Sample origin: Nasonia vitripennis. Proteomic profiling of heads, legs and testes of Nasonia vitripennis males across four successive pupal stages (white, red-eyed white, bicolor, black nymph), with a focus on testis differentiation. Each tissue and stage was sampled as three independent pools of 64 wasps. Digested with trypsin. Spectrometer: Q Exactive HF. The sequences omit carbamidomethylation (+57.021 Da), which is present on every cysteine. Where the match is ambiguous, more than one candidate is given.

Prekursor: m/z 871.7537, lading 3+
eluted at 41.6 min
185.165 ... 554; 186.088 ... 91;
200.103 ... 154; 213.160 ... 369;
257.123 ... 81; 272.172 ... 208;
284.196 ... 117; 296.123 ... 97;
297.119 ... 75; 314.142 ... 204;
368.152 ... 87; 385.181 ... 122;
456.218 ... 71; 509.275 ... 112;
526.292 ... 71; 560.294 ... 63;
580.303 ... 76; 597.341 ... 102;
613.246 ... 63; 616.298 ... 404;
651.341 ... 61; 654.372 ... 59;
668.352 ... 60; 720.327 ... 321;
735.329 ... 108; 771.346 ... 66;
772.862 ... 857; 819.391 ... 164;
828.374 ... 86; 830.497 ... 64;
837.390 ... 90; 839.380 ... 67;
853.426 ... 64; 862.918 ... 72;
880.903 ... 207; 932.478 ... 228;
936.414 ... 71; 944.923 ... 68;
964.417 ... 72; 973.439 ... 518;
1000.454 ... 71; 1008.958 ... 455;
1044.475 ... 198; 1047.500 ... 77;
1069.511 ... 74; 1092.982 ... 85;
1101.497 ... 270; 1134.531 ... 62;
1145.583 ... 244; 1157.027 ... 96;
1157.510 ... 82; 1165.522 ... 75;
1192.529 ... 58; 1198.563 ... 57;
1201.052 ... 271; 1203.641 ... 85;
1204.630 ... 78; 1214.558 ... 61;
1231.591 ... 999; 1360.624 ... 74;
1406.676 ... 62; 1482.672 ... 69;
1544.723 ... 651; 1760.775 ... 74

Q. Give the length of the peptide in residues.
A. A total of 24 residues.

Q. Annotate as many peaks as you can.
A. a(2)+ at 185.165, int(NA) at 186.088, int(AQ) at 200.103, b(2)+ at 213.160, int(NAA) at 257.123, y(2)+ at 272.172, b(3)+ at 284.196, int(AQNA) at 385.181, b(5)-NH3+ at 509.275, b(5)+ at 526.292, y(4)+ at 560.294, b(6)-NH3+ at 580.303, b(6)+ at 597.341, int(PSEPSD) at 613.246, y(10)++ at 616.298, b(7)-NH3+ at 651.341, y(5)+ at 720.327, y(13)++ at 772.862, y(6)+ at 819.391, y(14)-H2O++ at 828.374, y(14)++ at 837.390, y(15)++ at 880.903, y(7)+ at 932.478, y(16)-NH3++ at 936.414, y(16)++ at 944.923, y(17)-H2O++ at 964.417, y(17)++ at 973.439, y(18)-NH3++ at 1000.454, y(18)++ at 1008.958, y(19)++ at 1044.475, y(8)+ at 1047.500, b(11)+ at 1069.511, y(20)-NH3++ at 1092.982, y(20)++ at 1101.497, y(9)+ at 1134.531, y(21)-NH3++ at 1157.027, y(21)++ at 1165.522, y(22)-NH3++ at 1192.529, y(22)++ at 1201.052, y(10)-NH3+ at 1214.558, y(10)+ at 1231.591, y(11)+ at 1360.624, y(13)+ at 1544.723, y(15)+ at 1760.775

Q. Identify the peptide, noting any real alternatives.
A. VIAQNAAGQSEPSEPSDLVCCKPR 0.99

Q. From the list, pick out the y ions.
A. y2, y4, y5, y6, y7, y8, y9, y10, y11, y13, y14, y15, y16, y17, y18, y19, y20, y21 and y22.

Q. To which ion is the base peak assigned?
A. m/z 1231.591 is labelled y(10)+, which refers to the last 10 residues (PSDLVCCKPR), charge 1+.

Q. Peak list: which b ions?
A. b2, b3, b5, b6 and b11.

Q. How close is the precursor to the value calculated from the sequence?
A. Taking 871.7514 as the calculated m/z, the error equals +2.7 ppm.